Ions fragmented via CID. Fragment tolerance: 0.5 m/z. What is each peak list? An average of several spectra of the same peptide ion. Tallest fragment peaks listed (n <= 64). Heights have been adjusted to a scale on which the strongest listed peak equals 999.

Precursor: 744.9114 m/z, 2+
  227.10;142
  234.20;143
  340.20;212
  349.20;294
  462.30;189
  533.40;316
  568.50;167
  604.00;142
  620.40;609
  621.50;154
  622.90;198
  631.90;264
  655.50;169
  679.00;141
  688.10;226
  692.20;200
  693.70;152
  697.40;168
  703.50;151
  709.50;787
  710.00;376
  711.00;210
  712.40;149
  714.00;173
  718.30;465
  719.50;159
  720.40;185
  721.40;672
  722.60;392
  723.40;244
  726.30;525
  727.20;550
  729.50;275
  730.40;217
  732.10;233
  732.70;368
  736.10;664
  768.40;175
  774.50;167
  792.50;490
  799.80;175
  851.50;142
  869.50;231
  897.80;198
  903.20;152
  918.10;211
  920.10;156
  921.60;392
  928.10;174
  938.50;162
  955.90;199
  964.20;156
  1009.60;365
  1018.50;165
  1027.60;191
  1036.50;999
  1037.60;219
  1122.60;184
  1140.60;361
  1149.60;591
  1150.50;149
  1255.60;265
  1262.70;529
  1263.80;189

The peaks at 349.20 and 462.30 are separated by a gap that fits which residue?
Gap of 113.10 observed, consistent with residue mass 113.08 for leucine or isoleucine (L/I).

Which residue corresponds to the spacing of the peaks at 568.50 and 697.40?
It works out to 128.90, which fits glutamate (E) (residue mass 129.04).

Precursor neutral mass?
From (m/z − 1.00728) × 2 we get 1487.808 Da.

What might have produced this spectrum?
{"ILLLDEATSALDSK": 0.99}

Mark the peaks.
227.10 -> b2, 234.20 -> y2, 340.20 -> b3, 349.20 -> y3, 462.30 -> y4, 533.40 -> y5, 568.50 -> b5, 620.40 -> y6, 621.50 -> y6 M+1, 631.90 -> y12^2+, 697.40 -> b6, 721.40 -> y7, 722.60 -> y7 M+1, 736.10 -> parent-H2O^2+, 768.40 -> b7, 792.50 -> y8, 851.50 -> b8-H2O, 869.50 -> b8, 921.60 -> y9, 938.50 -> b9-H2O, 1009.60 -> b10-H2O, 1018.50 -> y10-H2O, 1027.60 -> b10, 1036.50 -> y10, 1037.60 -> y10 M+1, 1122.60 -> b11-H2O, 1140.60 -> b11, 1149.60 -> y11, 1150.50 -> y11 M+1, 1255.60 -> b12, 1262.70 -> y12, 1263.80 -> y12 M+1

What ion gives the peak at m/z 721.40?
Assignment for m/z 721.40: y7, i.e. the last 7 residues (TSALDSK), charge 1+.